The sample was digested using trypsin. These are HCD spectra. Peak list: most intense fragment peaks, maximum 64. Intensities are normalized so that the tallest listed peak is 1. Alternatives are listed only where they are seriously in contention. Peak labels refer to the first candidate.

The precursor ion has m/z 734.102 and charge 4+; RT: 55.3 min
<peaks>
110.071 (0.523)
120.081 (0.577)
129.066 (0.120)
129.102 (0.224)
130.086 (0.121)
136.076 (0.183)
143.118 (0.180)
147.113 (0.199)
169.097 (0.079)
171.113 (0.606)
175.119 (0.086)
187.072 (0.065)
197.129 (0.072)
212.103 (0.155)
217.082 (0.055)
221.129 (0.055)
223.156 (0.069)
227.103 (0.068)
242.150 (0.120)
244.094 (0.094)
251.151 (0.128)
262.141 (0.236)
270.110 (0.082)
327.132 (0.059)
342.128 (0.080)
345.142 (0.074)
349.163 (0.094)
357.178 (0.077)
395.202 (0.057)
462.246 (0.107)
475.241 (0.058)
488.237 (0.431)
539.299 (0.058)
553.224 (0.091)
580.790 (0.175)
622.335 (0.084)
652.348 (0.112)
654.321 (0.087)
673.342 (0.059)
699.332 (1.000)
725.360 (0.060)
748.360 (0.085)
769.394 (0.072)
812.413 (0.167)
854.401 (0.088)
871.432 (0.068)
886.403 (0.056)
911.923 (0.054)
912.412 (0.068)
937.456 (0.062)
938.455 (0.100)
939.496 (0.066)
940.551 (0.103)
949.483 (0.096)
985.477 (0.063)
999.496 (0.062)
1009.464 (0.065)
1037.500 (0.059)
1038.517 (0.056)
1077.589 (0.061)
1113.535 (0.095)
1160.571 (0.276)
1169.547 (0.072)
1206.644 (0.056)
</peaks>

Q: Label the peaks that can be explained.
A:
699.332 → y6
171.113 → b2
120.081 → imm. F
110.071 → imm. H
488.237 → y4
1160.571 → y10
262.141 → y2
129.102 → y1-18
147.113 → y1
143.118 → a2
580.790 → y10^2
812.413 → y7
212.103 → internal-NP
251.151 → internal-LH
130.086 → y1-17
129.066 → internal-GA
242.150 → b3
462.246 → internal-HLNP
949.483 → y8
349.163 → internal-PNH
244.094 → internal-GAD
553.224 → internal-PNPED
854.401 → y15^2
654.321 → y11^2
748.360 → b15^2
270.110 → internal-PDG
342.128 → internal-PED
357.178 → b4
345.142 → internal-GADT
223.156 → internal-LH-28
227.103 → internal-PE
187.072 → internal-AD
999.496 → b10
327.132 → internal-NPD
673.342 → internal-PNHIPN
475.241 → y8^2
395.202 → internal-GSLH
217.082 → internal-DT

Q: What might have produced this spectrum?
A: LGADTFGSLHLNPDGMFPNHIPNPEDK [confident, 99%]

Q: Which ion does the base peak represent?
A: At m/z 699.332 the ion is y6, which denotes the last 6 residues (PNPEDK), charge 1+.

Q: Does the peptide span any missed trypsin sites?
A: No, none.

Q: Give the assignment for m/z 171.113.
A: m/z 171.113 is labelled b2, which refers to the first 2 residues (LG), charge 1+.